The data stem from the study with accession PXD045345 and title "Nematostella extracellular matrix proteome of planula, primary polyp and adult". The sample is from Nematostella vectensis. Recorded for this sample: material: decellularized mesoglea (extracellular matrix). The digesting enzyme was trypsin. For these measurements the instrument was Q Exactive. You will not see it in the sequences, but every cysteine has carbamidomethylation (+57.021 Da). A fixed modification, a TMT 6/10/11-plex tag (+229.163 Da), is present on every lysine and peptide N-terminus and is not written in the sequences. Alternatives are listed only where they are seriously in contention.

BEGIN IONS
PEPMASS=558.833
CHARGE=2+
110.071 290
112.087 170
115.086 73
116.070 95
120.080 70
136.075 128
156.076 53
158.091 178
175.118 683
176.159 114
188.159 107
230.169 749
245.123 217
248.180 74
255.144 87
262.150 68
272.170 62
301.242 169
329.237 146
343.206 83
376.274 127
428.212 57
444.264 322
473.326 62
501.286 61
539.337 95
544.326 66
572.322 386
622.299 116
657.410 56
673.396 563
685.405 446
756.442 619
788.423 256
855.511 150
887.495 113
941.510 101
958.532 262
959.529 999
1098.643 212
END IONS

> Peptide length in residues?
9 residues long.

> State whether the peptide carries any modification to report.
Yes. Modification(s): deamidation on N2.

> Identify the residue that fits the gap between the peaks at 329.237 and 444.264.
A residue mass of 115.027, that of asparagine (N) with deamidation, matches the observed gap of 115.027.

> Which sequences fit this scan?
  VN[Deamidated]GALAVSR [very high, 99%]

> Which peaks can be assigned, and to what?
[(230.169, "intact tag"), (175.118, "y1"), (756.442, "b6"), (673.396, "y7"), (685.405, "b5"), (572.322, "b4"), (444.264, "b2"), (788.423, "y8"), (245.123, "y2-NH3"), (158.091, "y1-NH3"), (112.087, "imm(R-NH3)"), (301.242, "a1"), (855.511, "b7"), (329.237, "b1"), (343.206, "y3-H2O"), (262.150, "y2"), (544.326, "a4"), (501.286, "b3"), (657.410, "a5")]

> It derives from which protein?
PPM-type phosphatase domain-containing protein (NEMVEDRAFT_v1g213347, A7SJS2), residues 191 to 199.

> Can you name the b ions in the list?
b1, b2, b3, b4, b5, b6 and b7.

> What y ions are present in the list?
y1, y2, y7 and y8.